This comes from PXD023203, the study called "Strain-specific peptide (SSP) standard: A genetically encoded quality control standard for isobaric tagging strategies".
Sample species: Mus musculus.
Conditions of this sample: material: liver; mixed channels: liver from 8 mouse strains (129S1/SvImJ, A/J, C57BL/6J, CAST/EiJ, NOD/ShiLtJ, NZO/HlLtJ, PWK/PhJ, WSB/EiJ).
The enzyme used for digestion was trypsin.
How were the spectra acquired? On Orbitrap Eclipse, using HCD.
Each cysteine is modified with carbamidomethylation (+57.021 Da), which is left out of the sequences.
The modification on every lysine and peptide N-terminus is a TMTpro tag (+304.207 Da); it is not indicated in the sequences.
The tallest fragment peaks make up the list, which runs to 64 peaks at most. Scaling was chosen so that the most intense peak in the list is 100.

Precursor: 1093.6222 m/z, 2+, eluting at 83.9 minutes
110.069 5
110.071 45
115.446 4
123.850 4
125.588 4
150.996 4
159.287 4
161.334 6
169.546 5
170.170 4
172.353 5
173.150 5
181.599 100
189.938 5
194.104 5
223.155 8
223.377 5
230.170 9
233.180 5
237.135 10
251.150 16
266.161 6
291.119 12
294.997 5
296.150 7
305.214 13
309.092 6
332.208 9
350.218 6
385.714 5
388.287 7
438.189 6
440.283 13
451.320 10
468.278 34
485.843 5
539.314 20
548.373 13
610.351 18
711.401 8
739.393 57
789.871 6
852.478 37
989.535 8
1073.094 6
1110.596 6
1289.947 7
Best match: YAAELHLVHWNPK
Assignment confidence: confident
Also possible: nothing close
Mods: only the fixed ones | Calculated monoisotopic mass: 2185.2293 Da | Matched intensity: 55% | Backbone bonds with an ion: 8 of 12 | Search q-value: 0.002 | Species: Mus musculus | Precursor neutral mass: 2185.230 Da | Order taken from the database: L7-N11
Explained peaks:
  739.393 b4
  110.071 Imm-H
  852.478 b5
  468.278 b1
  539.314 b2
  610.351 b3
  251.150 int(LH)
  305.214 intact tag
  548.373 y2
  440.283 a1
  451.320 y1
  237.135 int(VH)
  711.401 a4
  989.535 b6
  223.155 int(LH-CO)
  438.189 int(HWN)
  350.218 int(HLV)